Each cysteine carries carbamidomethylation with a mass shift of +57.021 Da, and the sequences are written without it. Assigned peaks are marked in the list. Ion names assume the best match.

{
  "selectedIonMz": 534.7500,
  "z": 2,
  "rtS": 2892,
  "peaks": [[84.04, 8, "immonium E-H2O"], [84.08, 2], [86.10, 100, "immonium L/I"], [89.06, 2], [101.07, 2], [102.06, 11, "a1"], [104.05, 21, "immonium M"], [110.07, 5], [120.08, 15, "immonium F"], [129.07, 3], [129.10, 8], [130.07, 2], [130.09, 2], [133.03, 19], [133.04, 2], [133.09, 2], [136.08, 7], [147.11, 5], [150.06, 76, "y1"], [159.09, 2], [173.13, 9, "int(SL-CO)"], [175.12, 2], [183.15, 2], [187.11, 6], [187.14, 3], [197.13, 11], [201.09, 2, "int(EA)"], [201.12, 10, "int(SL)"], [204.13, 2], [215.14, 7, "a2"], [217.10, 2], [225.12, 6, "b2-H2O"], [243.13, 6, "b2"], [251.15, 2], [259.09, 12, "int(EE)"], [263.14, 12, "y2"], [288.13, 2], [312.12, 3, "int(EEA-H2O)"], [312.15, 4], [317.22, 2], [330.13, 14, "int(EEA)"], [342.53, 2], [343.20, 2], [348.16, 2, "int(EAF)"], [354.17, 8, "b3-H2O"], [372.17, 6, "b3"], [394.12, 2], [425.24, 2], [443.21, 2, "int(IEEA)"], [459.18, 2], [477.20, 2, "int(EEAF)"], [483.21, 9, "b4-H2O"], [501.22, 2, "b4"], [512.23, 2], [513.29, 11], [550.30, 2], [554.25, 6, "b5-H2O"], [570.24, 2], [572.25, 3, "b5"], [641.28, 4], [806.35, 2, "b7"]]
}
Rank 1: EIEEAFSLM - 0.99
Chemical formula: C47H73N9O17S; Mass error: +0.9 ppm; Explained intensity: 73%; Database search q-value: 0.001; Taxon: Nezara viridula; Measured neutral mass: 1067.485 Da; Cleavage: one end was not made by the enzyme

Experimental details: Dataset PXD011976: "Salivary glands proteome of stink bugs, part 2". The origin of the sample is Nezara viridula. The peptides come from proteins digested with trypsin. Recorded on Q Exactive Plus.